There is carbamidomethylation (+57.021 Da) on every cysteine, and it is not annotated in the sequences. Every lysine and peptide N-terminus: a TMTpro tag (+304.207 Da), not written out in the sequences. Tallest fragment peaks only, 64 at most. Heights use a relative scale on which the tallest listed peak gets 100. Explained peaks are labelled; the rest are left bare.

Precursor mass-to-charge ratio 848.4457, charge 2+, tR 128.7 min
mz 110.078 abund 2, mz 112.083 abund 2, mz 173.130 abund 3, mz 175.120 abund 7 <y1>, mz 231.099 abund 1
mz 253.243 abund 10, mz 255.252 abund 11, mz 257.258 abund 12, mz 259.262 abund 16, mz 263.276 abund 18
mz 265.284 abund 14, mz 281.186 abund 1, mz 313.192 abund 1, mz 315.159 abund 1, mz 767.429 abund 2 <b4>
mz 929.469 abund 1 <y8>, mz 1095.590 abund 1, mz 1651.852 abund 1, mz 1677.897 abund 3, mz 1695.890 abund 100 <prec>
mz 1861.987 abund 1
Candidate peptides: {"FSLDTVINPDDR": 0.60, "something unlisted": 0.40}
Measured neutral mass: 1694.877 Da

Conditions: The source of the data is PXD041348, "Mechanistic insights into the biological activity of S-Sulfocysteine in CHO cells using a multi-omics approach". Derived from Cricetulus griseus. Recorded for this sample: run type: fraction series; strain: CHO-K1 GS; material: cells; extract: tryptic peptides, high pH reversed-phase fraction; fraction: fraction 2. The proteins were cleaved with trypsin. Measurements were performed with timsTOF Pro as the instrument.